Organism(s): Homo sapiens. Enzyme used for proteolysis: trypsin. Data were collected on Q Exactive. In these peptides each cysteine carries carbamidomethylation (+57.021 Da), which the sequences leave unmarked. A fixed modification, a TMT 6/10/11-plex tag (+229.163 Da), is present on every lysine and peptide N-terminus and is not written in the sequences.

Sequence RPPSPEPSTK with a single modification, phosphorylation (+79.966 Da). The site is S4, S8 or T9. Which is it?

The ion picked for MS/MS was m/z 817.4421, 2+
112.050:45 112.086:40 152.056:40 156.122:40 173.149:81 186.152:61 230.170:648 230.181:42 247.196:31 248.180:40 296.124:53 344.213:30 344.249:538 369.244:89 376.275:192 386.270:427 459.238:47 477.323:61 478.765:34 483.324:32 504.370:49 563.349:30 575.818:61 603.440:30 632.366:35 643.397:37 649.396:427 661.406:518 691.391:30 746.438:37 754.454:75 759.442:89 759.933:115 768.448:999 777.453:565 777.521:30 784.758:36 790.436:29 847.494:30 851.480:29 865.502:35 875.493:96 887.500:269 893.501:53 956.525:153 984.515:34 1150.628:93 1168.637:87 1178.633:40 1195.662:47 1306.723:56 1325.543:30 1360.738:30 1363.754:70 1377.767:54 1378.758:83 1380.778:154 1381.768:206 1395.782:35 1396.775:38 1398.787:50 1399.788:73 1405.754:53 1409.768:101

Site: S4. Peptide: RPPS(ph)PEPSTK. y4 at 661.406 and y6 at 887.500 can be matched with the modification on S4, but not with it on S8. A fit to y2 at 477.323, y4 at 661.406 and y6 at 887.500 is obtained with S4 and not with T9.

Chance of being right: 99%
Fragment assignments:
- R-NH3 immonium, 112.086
- tag ion, 230.170
- y1, 376.275
- b1, 386.270
- y2, 477.323
- y7-H3PO4²⁺, 478.765
- b2, 483.324
- b3-NH3, 563.349
- y9-H3PO4²⁺, 575.818
- y4-H2O, 643.397
- b4-H3PO4, 649.396
- y4, 661.406
- precursor-H3PO4²⁺, 768.448
- b6-H3PO4, 875.493
- y6, 887.500
- y7-H3PO4, 956.525
- y9-H3PO4, 1150.628